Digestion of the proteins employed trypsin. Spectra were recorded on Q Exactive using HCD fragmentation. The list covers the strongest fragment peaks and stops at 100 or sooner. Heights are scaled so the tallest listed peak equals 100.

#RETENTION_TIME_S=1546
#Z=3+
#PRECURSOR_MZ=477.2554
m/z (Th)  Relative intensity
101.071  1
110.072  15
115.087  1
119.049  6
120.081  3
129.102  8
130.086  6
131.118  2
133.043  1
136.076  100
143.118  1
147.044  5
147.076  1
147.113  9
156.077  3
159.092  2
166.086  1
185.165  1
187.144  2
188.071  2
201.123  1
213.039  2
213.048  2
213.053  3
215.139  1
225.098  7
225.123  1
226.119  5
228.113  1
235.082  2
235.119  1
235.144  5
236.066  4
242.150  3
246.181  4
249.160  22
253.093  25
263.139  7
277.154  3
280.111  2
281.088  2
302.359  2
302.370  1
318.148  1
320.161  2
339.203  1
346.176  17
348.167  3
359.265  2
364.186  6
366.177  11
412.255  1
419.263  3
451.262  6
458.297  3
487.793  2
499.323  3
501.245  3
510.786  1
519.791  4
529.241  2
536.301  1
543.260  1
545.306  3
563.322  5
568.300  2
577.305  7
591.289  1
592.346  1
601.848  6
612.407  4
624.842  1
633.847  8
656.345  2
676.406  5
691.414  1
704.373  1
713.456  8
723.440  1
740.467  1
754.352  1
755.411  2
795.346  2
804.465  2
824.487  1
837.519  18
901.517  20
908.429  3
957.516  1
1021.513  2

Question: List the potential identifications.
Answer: YLDHPQLGM[Oxidation]LVK (almost certain)

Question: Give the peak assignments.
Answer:
101.071 → immonium Q
110.072 → immonium H
129.102 → y1-H2O
130.086 → y1-NH3
136.076 → immonium Y
147.113 → y1
225.098 → int(DH-CO)
226.119 → int(PQ)
235.119 → int(HP)
242.150 → int(QL)
246.181 → y2
249.160 → a2
253.093 → int(DH)
277.154 → b2
318.148 → int(LGM[Oxidation])
339.203 → int(PQL)
359.265 → y3
364.186 → a3
366.177 → int(LDH)
419.263 → y8-CH4SO++
451.262 → y8++
487.793 → y9-CH4SO++
499.323 → y5-CH4SO
501.245 → a4
519.791 → y9++
529.241 → b4
543.260 → int(PQLGM[Oxidation])
545.306 → y10-CH4SO++
563.322 → y5
568.300 → y10-H2O++
577.305 → y10++
601.848 → y11-CH4SO++
612.407 → y6-CH4SO
624.842 → y11-H2O++
633.847 → y11++
656.345 → int(PQLGM[Oxidation]L)
676.406 → y6
740.467 → y7-CH4SO
754.352 → b6
804.465 → y7
837.519 → y8-CH4SO
901.517 → y8

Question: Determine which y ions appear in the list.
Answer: y1, y2, y3, y5, y6, y7, y8, y9, y10 and y11.

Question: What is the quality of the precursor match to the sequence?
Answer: The calculated m/z is 477.2551, so the error is +0.6 ppm.

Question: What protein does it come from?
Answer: Peptidoglycan-binding protein, CsiV (JBK99_00600, A0AAN5PZA9), residues 167 to 178; number of other genes with the same peptide: 3.

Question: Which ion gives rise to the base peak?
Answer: m/z 136.076 is due to immonium Y, that is, the immonium ion of tyrosine.